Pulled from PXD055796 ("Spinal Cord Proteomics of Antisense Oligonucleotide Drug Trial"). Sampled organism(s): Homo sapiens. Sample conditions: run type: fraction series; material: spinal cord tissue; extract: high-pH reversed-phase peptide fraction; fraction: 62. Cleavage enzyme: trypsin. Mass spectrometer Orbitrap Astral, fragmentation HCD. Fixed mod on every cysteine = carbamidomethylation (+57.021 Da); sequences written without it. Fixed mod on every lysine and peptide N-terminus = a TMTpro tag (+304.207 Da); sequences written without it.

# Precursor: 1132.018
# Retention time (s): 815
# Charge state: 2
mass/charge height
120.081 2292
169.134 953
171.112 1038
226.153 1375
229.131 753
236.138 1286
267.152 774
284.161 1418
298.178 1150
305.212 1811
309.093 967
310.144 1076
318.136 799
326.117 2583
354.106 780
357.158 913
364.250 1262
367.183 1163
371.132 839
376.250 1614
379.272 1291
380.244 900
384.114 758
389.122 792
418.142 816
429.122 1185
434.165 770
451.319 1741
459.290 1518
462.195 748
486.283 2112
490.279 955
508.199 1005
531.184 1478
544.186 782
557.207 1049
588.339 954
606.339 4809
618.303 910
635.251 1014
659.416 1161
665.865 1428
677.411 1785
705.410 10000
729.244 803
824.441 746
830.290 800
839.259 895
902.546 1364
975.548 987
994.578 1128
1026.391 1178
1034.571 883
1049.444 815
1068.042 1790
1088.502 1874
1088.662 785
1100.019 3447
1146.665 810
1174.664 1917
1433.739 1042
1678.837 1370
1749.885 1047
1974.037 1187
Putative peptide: ATEVPVSWESFNNGDCF
How sure: moderate, 80%
Also possible: none of these - very weak, 20%
Observed mass: 2262.021 Da
Marked peaks:
120.081  imm F
284.161  internal PVS
305.212  cleaved tag
326.117  y2
376.250  b1
459.290  b2-H2O
588.339  b3-H2O
606.339  b3
677.411  a4
705.410  b4